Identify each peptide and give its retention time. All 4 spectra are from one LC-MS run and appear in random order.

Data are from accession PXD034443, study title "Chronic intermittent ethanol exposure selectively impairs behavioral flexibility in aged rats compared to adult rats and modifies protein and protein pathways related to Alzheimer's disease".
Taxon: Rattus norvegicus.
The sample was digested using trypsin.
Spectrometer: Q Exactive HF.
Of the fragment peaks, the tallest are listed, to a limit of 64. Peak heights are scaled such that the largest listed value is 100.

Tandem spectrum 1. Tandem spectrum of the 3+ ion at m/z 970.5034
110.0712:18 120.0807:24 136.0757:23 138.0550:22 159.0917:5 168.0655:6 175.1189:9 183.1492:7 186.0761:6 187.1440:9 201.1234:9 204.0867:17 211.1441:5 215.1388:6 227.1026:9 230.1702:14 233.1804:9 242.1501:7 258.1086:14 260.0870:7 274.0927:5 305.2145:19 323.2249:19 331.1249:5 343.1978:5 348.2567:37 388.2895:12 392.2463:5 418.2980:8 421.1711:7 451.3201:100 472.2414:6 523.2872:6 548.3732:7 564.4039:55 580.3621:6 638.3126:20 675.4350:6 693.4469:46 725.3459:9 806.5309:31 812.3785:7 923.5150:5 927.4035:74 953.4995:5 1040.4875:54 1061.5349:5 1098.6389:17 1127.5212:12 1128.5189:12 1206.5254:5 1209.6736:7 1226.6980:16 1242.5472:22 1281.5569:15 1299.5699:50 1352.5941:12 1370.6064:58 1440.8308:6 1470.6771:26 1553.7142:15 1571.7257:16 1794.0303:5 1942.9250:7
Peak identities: 451.3201 y1; 564.4039 y2; 693.4469 y3; 806.5309 y4; 1098.6389 y6; 1226.6980 y7; 1440.8308 y9; 392.2463 b1; 523.2872 b2; 638.3126 b3; 725.3459 b4; 812.3785 b5; 927.4035 b6; 1040.4875 b7; 1127.5212 b8; 1242.5472 b9; 1299.5699 b10; 1370.6064 b11; 675.4350 y3-H2O; 1209.6736 y7-NH3; 1281.5569 b10-H2O; 1352.5941 b11-H2O; 187.1440 int. TL-CO; 201.1234 int. LS; 215.1388 int. TL; 242.1501 int. LQ; 258.1086 int. QE; 260.0870 int. SDG; 331.1249 int. SDGA; 343.1978 int. TLQ; 421.1711 int. QEY; 472.2414 int. TLQE; 136.0757 imm(Y); 305.2145 whole tag; 1128.5189 b8 isotope
Peptide candidates:
#1 (tmtpro)-SMDSSDLSDGAVTLQEYLELK(tmtpro) 99%
RT (min): 97.8

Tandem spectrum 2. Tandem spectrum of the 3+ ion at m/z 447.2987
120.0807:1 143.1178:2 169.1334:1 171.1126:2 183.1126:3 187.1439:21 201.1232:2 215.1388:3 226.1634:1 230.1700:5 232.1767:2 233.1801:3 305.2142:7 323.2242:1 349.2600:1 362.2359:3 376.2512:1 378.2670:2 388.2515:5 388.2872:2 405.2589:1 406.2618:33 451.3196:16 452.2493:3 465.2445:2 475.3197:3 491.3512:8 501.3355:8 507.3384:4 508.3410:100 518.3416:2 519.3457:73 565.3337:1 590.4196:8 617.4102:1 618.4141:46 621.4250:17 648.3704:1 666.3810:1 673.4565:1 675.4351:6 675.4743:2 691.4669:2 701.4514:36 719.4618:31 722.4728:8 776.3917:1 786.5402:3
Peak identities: 451.3196 y1; 226.1634 y1(2+); 508.3410 y2; 621.4250 y3; 722.4728 y4; 406.2618 b1; 519.3457 b2; 618.4141 b3; 719.4618 b4; 501.3355 b2-H2O; 701.4514 b4-H2O; 378.2670 a1; 491.3512 a2; 590.4196 a3; 691.4669 a4; 143.1178 int. LG-CO; 171.1126 int. LG; 183.1126 int. VT-H2O; 187.1439 int. TL-CO; 201.1232 int. VT; 215.1388 int. TL; 305.2142 whole tag
Peptide candidates:
#1 (tmtpro)-TLVTLGK(tmtpro) 99%
RT (min): 63.4

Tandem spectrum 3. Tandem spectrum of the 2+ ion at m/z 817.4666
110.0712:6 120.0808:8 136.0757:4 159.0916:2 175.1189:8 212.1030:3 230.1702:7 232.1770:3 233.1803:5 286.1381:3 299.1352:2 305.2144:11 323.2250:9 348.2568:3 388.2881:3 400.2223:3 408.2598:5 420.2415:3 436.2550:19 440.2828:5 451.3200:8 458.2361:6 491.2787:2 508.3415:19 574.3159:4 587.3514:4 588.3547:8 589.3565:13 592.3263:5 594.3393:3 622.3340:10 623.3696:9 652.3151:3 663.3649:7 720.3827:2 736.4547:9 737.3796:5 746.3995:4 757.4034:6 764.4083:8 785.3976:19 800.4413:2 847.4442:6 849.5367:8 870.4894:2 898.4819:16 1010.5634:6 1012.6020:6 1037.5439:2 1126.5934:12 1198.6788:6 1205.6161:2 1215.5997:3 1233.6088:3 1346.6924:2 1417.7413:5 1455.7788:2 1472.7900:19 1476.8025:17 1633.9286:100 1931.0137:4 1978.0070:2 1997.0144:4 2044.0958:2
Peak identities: 451.3200 y1; 508.3415 y2; 623.3696 y3; 736.4547 y4; 849.5367 y5; 1012.6020 y6; 1198.6788 y7; 436.2550 b1; 622.3340 b2; 785.3976 b3; 898.4819 b4; 1126.5934 b6; 408.2598 a1; 594.3393 a2; 757.4034 a3; 870.4894 a4; 1633.9286 prec; 286.1381 int. LDG; 136.0757 imm(Y); 159.0916 imm(W); 305.2144 whole tag
Peptide candidates:
#1 (tmtpro)-MWYLLDGK(tmtpro) 99%
RT (min): 89.0

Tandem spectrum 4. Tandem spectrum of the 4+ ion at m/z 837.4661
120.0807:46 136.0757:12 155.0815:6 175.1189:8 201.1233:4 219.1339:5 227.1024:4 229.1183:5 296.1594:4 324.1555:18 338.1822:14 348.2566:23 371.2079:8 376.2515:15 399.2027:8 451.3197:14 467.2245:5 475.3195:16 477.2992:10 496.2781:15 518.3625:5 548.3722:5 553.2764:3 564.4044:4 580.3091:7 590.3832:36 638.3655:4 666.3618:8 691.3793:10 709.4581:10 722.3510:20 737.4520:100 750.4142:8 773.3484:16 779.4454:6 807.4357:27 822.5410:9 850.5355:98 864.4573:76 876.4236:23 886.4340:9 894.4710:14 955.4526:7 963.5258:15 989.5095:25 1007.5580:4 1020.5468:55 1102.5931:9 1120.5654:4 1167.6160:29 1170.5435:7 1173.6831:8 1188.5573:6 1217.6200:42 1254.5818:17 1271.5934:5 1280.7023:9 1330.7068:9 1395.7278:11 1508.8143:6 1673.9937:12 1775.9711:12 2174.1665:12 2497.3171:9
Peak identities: 175.1189 y1; 338.1822 y2; 467.2245 y3; 580.3091 y4; 750.4142 y6; 807.4357 y7; 864.4573 y8; 963.5258 y9; 1020.5468 y10; 1167.6160 y11; 1280.7023 y12; 1395.7278 y13; 1508.8143 y14; 1775.9711 y17; 2174.1665 y21; 2497.3171 y24; 376.2515 b1; 477.2992 b2; 590.3832 b3; 737.4520 b4; 850.5355 b5; 1173.6831 b8; 348.2566 a1; 709.4581 a4; 822.5410 a5; 155.0815 int. PG; 201.1233 int. ID-CO; 227.1024 int. PE; 229.1183 int. ID; 324.1555 int. PPE; 399.2027 int. PGPF; 496.2781 int. PGIID; 553.2764 int. PGPFPG; 120.0807 imm(F); 136.0757 imm(Y)
Peptide candidates:
#1 (tmtpro)-ATLFLPPEPGPFPGIIDLFGVGGGLLEYR 99%
RT (min): 107.3